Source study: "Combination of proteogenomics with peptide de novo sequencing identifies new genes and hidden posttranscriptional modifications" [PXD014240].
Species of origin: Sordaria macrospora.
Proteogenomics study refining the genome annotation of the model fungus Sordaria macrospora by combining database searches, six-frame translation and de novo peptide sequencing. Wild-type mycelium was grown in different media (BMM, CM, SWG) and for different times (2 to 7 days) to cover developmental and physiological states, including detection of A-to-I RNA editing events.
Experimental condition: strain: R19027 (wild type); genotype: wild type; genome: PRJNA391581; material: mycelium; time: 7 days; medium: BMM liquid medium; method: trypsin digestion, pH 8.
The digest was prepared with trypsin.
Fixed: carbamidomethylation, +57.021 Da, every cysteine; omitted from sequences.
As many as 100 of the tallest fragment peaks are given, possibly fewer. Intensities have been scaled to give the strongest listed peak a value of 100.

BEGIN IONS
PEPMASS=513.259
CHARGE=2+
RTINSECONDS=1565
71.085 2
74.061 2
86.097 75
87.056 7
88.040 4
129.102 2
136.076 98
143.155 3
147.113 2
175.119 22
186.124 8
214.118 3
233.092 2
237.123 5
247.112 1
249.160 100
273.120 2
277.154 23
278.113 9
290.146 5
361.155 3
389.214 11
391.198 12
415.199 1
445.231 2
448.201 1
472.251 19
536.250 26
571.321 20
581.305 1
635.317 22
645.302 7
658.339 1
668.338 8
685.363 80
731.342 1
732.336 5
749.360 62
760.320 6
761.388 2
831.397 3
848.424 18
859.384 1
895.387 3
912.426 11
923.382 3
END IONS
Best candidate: LYNVM[Oxidation]VDR 99%
Mods: oxidation on M5
Chemical formula: C44H72N12O14S
Calculated monoisotopic mass: 1024.5012 Da
Share of listed intensity explained: 92%
Taxon: Sordaria macrospora
Precursor neutral mass: 1024.503 Da
Residues the ladder does not order: none
Ion assignments: 86.10 is L/I immonium, 87.06 is N immonium, 88.04 is D immonium, 136.08 is Y immonium, 175.12 is y1, 186.12 is int(NV-28), 214.12 is int(NV), 247.11 is int(VM[Oxidation]), 249.16 is a2, 273.12 is y2-17, 277.15 is b2, 278.11 is int(YN), 290.15 is y2, 361.16 is int(NVM[Oxidation]), 389.21 is y3, 391.20 is b3, 448.20 is y7-17^2, 472.25 is b4-18, 536.25 is y4, 571.32 is y5-64, 635.32 is y5, 685.36 is y6-64, 732.34 is y6-17, 749.36 is y6, 848.42 is y7-64, 912.43 is y7